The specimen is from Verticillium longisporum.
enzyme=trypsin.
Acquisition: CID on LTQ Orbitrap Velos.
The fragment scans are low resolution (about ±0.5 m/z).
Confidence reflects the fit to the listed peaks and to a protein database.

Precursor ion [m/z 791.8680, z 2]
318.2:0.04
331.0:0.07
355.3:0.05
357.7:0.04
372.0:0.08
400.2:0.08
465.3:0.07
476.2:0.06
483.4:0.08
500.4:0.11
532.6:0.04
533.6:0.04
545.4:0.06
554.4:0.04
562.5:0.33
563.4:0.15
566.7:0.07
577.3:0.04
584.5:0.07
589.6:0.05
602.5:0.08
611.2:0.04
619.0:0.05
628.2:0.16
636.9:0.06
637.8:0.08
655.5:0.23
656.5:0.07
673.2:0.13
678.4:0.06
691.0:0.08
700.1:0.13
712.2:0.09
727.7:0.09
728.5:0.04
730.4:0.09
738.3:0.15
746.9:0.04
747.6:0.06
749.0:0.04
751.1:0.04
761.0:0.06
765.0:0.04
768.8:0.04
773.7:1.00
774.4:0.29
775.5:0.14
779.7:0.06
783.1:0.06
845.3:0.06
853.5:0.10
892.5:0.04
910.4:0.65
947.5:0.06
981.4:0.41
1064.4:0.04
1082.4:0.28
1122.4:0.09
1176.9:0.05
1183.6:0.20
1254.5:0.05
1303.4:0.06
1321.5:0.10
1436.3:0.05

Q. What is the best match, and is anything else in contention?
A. ALSGATTAGDDM[+15.9949]TLDK
Certainty: 0.99

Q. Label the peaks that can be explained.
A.
y8: 910.4
y9: 981.4
y10: 1082.4
b8-H2O: 655.5
y11: 1183.6
y12(2+): 628.2
y6: 738.3
b8: 673.2
y14(2+): 700.1
y7: 853.5
b14: 1321.5
b9: 730.4
b9-H2O: 712.2
y14-H2O(2+): 691.0
b5: 400.2
b6-H2O: 483.4
b7: 602.5
y4: 476.2
b10: 845.3
y12: 1254.5
y10-H2O: 1064.4

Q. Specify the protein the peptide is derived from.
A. WSC domain-containing protein (BN1723_006962, A0A0G4NIK1), residues 523 to 538; the same sequence is also encoded elsewhere (other genes: 5).

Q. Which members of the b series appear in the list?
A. b5, b7, b8, b9, b10 and b14.

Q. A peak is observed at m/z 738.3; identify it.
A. The signal at m/z 738.3 corresponds to y6, namely the last 6 residues (DMTLDK), charge 1+.